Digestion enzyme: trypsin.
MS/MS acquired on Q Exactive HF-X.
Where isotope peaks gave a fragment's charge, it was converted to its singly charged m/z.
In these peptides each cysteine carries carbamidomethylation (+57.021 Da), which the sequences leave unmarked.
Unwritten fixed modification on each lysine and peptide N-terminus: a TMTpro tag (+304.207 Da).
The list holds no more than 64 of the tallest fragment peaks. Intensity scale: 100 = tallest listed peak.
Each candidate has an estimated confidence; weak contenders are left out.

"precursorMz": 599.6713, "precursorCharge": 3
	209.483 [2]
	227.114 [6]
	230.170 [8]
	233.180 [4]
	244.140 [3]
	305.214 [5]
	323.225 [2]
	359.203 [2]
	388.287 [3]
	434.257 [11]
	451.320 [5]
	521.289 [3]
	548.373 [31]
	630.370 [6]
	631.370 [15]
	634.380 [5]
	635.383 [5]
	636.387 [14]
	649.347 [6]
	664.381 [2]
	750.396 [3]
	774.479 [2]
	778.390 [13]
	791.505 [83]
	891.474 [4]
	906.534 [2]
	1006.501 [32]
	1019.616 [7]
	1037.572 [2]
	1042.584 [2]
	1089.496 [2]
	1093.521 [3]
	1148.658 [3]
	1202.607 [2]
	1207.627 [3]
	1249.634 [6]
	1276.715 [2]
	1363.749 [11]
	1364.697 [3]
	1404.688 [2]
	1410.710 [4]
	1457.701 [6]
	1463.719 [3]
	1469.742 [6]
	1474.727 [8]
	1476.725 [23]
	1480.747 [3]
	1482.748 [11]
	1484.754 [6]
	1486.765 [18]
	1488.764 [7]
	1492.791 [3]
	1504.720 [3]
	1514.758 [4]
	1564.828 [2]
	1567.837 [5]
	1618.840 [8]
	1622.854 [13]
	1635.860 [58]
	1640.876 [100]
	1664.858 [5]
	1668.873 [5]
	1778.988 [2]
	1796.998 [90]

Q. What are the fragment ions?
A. y1+ +K (451.320); y2+ +P (548.373); y4+ +SR (791.505); y5+ +D (906.534); y6+ +L (1019.616); y7+ +E (1148.658); y8+ +Q (1276.715); y9+ +S (1363.749); b1+ +E (434.257); b2+ +S (521.289); b3+ +Q (649.347); b4+ +E (778.390); b5+ +L (891.474); b6+ +D (1006.501); b8+ +SR (1249.634); y4-NH3+ (774.479); a4+ (750.396); p+ (1796.998); whole tag (305.214)

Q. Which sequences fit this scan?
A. ESQELDSRPK, 99%

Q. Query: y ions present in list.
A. y1, y2, y4, y5, y6, y7, y8 and y9.

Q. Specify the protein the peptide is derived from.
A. Adaptin ear-binding coat-associated protein 1 (NECAP1, A0A9F5J961), residues 115 to 124.

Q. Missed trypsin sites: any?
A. Missed sites: 0.